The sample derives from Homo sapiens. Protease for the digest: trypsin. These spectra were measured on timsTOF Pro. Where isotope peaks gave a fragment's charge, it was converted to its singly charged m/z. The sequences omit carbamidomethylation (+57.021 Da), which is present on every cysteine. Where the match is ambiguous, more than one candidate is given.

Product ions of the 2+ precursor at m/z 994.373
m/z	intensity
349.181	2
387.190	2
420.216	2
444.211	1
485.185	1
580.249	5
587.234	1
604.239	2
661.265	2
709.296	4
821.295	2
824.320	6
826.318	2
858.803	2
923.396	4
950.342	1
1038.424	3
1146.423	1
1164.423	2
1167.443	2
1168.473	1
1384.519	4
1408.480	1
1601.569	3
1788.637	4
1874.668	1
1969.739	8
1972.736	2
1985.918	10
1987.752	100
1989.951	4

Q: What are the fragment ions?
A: y3 349.18; y4 420.22; y5 580.25; y6 709.30; y7 824.32; y8 923.40; y9 1038.42; y10 1167.44; y12 1384.52; y14 1601.57; y15^2+ 858.80; y17 1874.67; b4 387.19; b5 444.21; b6 604.24; b7 661.27; b8 821.30; b9 950.34; b11 1164.42; b13 1408.48; b11-H2O 1146.42; precursor 1987.75

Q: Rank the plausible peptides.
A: LSADGCGCEDVDECASSR
Estimated confidence: 99%
Alternative assignments: nothing close

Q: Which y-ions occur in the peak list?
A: y3, y4, y5, y6, y7, y8, y9, y10, y12, y14, y15 and y17.

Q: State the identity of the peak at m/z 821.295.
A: Ion b8 is the peak at m/z 821.295: the first 8 residues (LSADGCGC), charge 1+.